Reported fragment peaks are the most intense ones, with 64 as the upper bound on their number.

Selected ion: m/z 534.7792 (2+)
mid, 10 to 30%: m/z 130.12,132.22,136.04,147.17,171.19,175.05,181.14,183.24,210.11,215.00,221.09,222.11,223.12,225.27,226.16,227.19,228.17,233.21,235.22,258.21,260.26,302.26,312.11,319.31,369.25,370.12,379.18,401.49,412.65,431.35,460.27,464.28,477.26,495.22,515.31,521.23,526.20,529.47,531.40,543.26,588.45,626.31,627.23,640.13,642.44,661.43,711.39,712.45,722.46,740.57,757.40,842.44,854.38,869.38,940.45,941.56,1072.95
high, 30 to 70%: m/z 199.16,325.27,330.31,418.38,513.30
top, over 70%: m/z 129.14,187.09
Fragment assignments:
y1: 147.17
y5: 543.26
y6: 642.44
b2: 233.21
b3: 330.31
b7: 711.39
y1-H2O: 129.14
y7-NH3: 722.46
b2-H2O: 215.00
b3-H2O: 312.11
a3: 302.26
Proposed peptide: MTPPVANPNK
Assignment confidence: 99%
Modifications: none
Formula: C46H77N13O14S
Monoisotopic mass: 1067.5434 Da
Matched intensity: 24%
Cleavages seen: 6 of 9
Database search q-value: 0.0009
Protein: Mastermind-like protein 3 (MAML3, Q96JK9)
Location: 616-625
Neutral mass: 1067.544 Da
Stretches of unproven order: M1-T2, A6-N7, P8-N9

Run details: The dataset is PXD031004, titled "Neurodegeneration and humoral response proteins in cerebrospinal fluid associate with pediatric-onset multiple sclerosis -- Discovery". Sampled organism(s): Homo sapiens. Recorded for this sample: material: cerebrospinal fluid; time: first demyelinating attack. The protein sample was treated with trypsin for digestion. The instrument was Orbitrap Fusion. Low-resolution MS/MS; allow 0.5 m/z on fragment masses.